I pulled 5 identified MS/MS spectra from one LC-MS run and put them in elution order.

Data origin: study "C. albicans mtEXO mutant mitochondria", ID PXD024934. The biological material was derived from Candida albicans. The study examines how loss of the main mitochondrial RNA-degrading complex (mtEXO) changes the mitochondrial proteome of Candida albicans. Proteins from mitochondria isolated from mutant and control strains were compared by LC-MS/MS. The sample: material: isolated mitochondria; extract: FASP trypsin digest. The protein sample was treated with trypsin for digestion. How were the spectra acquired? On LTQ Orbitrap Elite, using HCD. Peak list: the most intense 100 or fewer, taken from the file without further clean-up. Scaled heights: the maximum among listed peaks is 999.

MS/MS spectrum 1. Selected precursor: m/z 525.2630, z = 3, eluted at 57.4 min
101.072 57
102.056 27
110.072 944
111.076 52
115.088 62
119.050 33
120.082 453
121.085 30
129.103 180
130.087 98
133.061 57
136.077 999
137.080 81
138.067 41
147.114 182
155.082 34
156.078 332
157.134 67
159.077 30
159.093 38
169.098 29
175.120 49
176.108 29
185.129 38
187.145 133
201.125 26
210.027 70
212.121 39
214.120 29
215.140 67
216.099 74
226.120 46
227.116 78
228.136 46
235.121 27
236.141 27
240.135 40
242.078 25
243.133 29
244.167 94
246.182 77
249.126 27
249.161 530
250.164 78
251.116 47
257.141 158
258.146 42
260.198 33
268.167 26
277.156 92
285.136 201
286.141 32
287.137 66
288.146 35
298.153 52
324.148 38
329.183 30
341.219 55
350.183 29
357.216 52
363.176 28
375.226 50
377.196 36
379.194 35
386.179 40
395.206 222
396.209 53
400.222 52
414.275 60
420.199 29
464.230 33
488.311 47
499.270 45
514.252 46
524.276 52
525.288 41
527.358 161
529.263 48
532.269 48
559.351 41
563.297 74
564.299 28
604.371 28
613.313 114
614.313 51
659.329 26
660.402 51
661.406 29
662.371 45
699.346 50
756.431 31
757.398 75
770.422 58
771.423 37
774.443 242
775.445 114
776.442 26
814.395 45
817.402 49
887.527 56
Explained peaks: {"101.072": "immonium Q", "110.072": "immonium H", "111.076": "immonium H 13C", "120.082": "immonium F", "121.085": "immonium F 13C", "138.067": "y(1)-H2O", "156.078": "y(1)", "227.116": "y(2)", "240.135": "PAA internal", "257.141": "a(2)", "258.146": "a(2) 13C", "285.136": "b(2)", "286.141": "b(2) 13C", "298.153": "y(3)", "329.183": "TIN internal", "377.196": "y(4)-H2O", "379.194": "y(7)^2", "395.206": "y(4)", "396.209": "y(4) 13C", "420.199": "GPQH internal", "499.270": "b(4)", "532.269": "y(5)", "613.313": "b(5)", "614.313": "b(5) 13C", "814.395": "y(8)", "817.402": "b(7)"}
Proposed sequence: HFTINFGPQHPAAH (almost certain)
Modified residues: none | Theoretical neutral mass: 1572.7586 Da | Cleavages seen: 10 of 13

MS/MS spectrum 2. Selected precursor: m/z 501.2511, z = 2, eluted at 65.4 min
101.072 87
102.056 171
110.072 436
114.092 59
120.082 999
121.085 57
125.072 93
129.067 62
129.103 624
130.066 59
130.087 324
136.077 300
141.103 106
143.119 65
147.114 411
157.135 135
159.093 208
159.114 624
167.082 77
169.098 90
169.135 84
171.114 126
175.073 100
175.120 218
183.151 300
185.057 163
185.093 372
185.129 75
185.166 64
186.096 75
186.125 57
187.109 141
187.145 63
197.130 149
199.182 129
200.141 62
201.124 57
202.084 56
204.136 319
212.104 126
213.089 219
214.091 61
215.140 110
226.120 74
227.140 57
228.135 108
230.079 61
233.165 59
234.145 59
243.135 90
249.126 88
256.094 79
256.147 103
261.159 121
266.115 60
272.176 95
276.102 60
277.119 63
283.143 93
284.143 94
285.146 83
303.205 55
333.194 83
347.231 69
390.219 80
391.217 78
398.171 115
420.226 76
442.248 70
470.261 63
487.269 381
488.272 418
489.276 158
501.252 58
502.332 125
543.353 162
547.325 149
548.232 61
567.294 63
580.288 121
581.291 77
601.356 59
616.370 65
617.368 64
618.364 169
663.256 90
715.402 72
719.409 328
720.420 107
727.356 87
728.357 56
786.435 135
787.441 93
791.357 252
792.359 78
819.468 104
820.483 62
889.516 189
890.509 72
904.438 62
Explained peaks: {"102.056": "immonium E", "175.120": "y(1)", "183.151": "a(2)", "501.252": "precursor^2", "548.232": "y(4)", "663.256": "y(5)", "791.357": "y(6)", "792.359": "y(6) 13C", "904.438": "y(7)"}
Proposed sequence: PIKDDEER (highly likely)
Modified residues: none | Theoretical neutral mass: 1000.4825 Da | Cleavages seen: 5 of 7

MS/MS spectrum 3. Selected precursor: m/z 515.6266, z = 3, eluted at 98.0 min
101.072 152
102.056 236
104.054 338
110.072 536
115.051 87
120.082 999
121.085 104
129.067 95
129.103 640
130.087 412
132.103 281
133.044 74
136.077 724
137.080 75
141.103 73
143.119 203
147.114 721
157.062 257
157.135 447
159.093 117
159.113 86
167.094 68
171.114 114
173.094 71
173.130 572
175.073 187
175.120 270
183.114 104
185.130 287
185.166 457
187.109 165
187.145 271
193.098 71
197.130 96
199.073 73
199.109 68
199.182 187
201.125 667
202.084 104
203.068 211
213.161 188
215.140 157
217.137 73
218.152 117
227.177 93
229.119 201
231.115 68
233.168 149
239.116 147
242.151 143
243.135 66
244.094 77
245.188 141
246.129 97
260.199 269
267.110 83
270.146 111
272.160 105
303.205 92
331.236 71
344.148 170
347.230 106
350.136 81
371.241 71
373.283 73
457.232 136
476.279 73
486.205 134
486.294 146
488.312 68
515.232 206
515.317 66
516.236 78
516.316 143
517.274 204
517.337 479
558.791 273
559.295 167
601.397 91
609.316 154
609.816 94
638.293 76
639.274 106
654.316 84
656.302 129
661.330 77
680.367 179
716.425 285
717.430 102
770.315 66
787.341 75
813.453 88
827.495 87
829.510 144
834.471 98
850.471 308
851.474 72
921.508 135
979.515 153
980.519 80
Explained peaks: {"102.056": "immonium E", "110.072": "immonium H", "120.082": "immonium F", "121.085": "immonium F 13C", "129.103": "y(1)-H2O", "130.087": "y(1)-NH3", "147.114": "y(1)", "185.166": "a(2)", "213.161": "b(2)", "260.199": "y(2)", "347.230": "y(3)", "476.279": "y(4)", "558.791": "y(9)^2", "559.295": "y(9)^2 13C", "609.316": "y(10)^2", "609.816": "y(10)^2 13C", "850.471": "y(7)", "851.474": "y(7) 13C", "979.515": "y(8)", "980.519": "y(8) 13C"}
Proposed sequence: VLITHENFLESLK with an M+2 precursor (almost certain)
Modified residues: none | Theoretical neutral mass: 1541.8453 Da | Cleavages seen: 9 of 12

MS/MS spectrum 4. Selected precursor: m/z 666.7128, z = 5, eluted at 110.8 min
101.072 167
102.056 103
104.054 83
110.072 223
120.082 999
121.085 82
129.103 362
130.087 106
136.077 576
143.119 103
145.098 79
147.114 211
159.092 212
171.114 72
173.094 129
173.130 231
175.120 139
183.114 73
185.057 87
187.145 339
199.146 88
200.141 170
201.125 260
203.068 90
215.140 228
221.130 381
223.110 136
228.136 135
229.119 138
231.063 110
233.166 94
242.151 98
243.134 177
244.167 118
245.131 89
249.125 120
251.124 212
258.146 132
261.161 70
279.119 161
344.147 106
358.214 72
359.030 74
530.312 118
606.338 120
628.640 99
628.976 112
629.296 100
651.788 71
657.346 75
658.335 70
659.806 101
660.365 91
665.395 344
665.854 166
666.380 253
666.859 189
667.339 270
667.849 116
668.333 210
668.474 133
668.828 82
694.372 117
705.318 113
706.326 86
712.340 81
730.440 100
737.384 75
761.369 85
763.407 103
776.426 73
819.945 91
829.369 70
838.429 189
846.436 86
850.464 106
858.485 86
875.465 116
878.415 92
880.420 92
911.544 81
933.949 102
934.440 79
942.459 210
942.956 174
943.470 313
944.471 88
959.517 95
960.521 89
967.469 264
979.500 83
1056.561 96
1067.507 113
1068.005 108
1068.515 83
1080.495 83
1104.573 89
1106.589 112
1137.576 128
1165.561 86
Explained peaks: {"101.072": "immonium Q", "110.072": "immonium H", "120.082": "immonium F", "121.085": "immonium F 13C", "129.103": "y(1)-H2O", "130.087": "y(1)-NH3", "136.077": "immonium Y", "147.114": "y(1)", "203.068": "a(2)", "231.063": "b(2)", "344.147": "b(3)", "628.640": "y(15)^3", "628.976": "y(15)^3 13C", "659.806": "y(10)^2", "705.318": "y(5)", "706.326": "y(5) 13C", "933.949": "y(15)-NH3^2", "942.459": "y(15)^2", "942.956": "y(15)^2 13C", "1067.507": "y(17)^2", "1068.005": "y(17)^2 13C", "1068.515": "y(17)^2 13C2", "1080.495": "y(8)"}
Proposed sequence: DDIQFNDVTFSYPTRPNHTIFDHC[Carbamidomethyl]NFK with an M+1 precursor (highly likely)
Modified residues: carbamidomethylation on C24 | Theoretical neutral mass: 3327.5044 Da | Cleavages seen: 8 of 26

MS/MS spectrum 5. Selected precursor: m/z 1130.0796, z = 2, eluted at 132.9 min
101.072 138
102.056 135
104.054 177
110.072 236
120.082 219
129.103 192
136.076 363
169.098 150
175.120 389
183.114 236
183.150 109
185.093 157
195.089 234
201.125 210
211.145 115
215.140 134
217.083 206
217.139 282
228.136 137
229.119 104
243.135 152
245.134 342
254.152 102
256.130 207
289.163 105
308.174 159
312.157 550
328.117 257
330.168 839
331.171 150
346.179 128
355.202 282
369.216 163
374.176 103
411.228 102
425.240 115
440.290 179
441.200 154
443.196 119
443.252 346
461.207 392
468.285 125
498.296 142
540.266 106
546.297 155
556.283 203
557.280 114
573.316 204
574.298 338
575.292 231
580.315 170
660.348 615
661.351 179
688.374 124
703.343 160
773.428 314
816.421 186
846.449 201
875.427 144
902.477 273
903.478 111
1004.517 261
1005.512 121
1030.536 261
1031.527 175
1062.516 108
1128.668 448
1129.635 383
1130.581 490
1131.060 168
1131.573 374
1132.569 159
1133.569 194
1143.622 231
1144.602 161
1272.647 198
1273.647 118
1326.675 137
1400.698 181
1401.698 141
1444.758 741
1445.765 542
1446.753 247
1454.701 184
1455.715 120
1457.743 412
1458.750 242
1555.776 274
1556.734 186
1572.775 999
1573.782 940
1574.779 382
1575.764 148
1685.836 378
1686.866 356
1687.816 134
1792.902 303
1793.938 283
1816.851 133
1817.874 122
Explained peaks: {"101.072": "immonium Q", "102.056": "immonium E", "104.054": "immonium M", "175.120": "y(1)", "183.114": "b(2)-H2O", "201.125": "b(2)", "289.163": "y(2)", "312.157": "b(3)-H2O", "330.168": "b(3)", "331.171": "b(3) 13C", "374.176": "ELM internal", "425.240": "b(4)-H2O", "443.252": "b(4)", "461.207": "SELM internal", "546.297": "a(5)", "556.283": "b(5)-H2O", "573.316": "y(5)", "574.298": "b(5)", "660.348": "y(6)", "661.351": "y(6) 13C", "773.428": "y(7)", "902.477": "y(8)", "903.478": "y(8) 13C", "1030.536": "y(9)", "1143.622": "y(10)", "1272.647": "y(11)", "1273.647": "y(11) 13C", "1457.743": "y(13)", "1458.750": "y(13) 13C", "1572.775": "y(14)", "1573.782": "y(14) 13C", "1574.779": "y(14) 13C2", "1685.836": "y(15)"}
Proposed sequence: ISELMIN[Deamidated]GQELQEISGNLNR (almost certain)
Modified residues: deamidation on N7 | Theoretical neutral mass: 2258.1213 Da | Cleavages seen: 15 of 19